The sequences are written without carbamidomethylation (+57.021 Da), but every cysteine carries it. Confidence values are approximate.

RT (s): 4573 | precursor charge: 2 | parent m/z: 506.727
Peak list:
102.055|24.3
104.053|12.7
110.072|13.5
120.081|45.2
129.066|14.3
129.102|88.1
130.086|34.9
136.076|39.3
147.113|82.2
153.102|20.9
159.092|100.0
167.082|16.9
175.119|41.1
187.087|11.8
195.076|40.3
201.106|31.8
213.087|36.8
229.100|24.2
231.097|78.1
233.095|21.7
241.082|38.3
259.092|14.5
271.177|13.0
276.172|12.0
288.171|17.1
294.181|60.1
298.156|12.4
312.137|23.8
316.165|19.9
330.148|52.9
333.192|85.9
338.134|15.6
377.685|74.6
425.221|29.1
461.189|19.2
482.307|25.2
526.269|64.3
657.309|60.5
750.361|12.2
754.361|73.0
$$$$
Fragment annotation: 147.113 -> y(1); 294.181 -> y(2); 425.221 -> y(3); 526.269 -> y(4); 657.309 -> y(5); 754.361 -> y(6); 377.685 -> y(6)(2+); 259.092 -> b(2); 129.102 -> y(1)-H2O; 130.086 -> y(1)-NH3; 276.172 -> y(2)-H2O; 241.082 -> b(2)-H2O; 338.134 -> b(3)-H2O; 102.055 -> a(1); 231.097 -> a(2); 201.106 -> int. PM-CO; 229.100 -> int. PM; 233.095 -> int. MT; 312.137 -> int. PMT-H2O; 330.148 -> int. PMT; 461.189 -> int. PMTM; 104.053 -> imm M; 120.081 -> imm F
Proposed peptide: EEPMTMFK - firm, 99%
Molecular formula: C44H69N9O14S2
Backbone bonds with an ion: 6 of 7
Source protein: Uncharacterized protein (DPMN_097920, A0A9D4LBC7)
Peptide ends: one end was not made by the enzyme

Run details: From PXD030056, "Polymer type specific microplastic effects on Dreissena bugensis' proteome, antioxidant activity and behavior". Taxon: Dreissena rostriformis bugensis. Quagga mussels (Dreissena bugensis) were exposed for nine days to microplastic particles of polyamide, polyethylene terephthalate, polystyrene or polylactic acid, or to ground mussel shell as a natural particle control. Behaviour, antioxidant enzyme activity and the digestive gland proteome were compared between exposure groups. Sample details: material: digestive gland. Protein digestion was performed with trypsin. The measurements were made on Q Exactive HF-X.